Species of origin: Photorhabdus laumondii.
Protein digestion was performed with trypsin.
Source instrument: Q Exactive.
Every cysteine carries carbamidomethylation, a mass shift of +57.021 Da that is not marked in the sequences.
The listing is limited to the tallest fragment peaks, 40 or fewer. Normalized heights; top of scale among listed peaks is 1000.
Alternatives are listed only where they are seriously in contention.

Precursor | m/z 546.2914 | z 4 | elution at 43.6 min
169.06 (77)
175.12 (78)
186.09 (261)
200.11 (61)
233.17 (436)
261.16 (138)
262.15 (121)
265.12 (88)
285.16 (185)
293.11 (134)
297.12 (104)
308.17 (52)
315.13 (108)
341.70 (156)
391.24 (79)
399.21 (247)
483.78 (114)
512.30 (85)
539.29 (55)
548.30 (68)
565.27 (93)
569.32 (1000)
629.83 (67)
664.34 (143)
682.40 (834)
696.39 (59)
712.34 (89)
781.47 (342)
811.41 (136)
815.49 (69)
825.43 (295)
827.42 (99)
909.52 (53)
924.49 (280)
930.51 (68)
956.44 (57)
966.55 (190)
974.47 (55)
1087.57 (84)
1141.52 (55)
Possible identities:
* LFLGHGAEVYEGQVIGIHSR 0.99
Mods: none; Molecular formula: C99H152N28O28; Theoretical neutral mass: 2181.1331 Da; Explained intensity: 87%; Bond coverage: 14 of 19; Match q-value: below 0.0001; Source protein: Large ribosomal subunit assembly factor BipA (typA, A0A6L9JPV0); Protein's organism: Photorhabdus laumondii; Neutral mass: 2181.136 Da
Peak labels: 175.12 y1 | 186.09 int(GQ) | 200.11 y3^2+ | 233.17 a2 | 261.16 b2 | 262.15 y2 | 265.12 int(YE-CO) | 285.16 y5^2+ | 293.11 int(YE) | 297.12 int(EGQ-H2O) | 308.17 int(LGH) | 315.13 int(EGQ) | 341.70 y6^2+ | 391.24 y7^2+ | 399.21 y3 | 483.78 y9^2+ | 512.30 y4 | 539.29 y10-H2O^2+ | 548.30 y10^2+ | 569.32 y5 | 629.83 y11^2+ | 682.40 y6 | 696.39 b7 | 781.47 y7 | 825.43 b8 | 827.42 b16-NH3^2+ | 909.52 y8 | 924.49 b9 | 966.55 y9 | 1087.57 b10